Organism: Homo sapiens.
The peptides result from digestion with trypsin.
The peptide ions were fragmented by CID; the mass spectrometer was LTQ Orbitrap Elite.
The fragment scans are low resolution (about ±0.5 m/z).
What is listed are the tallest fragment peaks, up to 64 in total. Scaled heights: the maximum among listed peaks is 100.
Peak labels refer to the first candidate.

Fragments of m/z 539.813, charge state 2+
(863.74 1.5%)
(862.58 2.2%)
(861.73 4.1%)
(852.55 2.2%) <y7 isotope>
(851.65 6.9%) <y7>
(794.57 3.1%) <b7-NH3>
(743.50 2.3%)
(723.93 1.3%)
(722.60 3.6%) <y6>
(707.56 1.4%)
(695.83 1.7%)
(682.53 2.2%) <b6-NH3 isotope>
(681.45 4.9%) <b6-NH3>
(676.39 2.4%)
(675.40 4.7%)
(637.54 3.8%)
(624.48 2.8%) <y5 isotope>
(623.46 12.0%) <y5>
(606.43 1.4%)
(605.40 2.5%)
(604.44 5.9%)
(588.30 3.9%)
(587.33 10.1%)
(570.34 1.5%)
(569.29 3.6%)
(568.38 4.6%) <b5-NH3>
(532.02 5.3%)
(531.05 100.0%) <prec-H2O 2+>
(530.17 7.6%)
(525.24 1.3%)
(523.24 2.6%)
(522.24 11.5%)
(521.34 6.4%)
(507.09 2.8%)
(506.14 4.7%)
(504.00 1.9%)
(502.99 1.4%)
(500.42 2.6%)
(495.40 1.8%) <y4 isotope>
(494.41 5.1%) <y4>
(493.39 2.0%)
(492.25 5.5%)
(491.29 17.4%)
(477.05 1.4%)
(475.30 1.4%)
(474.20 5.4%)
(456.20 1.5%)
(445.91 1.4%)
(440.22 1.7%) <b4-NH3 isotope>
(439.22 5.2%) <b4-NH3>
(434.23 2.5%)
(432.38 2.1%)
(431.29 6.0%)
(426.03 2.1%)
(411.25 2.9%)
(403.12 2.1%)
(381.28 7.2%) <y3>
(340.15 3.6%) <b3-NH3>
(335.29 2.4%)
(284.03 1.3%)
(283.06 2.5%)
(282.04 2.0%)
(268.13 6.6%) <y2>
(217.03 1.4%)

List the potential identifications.
QVEVELLSR[Label:13C(6)]
Confidence: high

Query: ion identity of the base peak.
m/z 531.05: prec-H2O 2+, the whole peptide after loss of water.

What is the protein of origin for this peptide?
Ceramide synthase 2 (CERS2, Q96G23), residues 97 to 105.

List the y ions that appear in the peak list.
y2, y3, y4, y5, y6 and y7.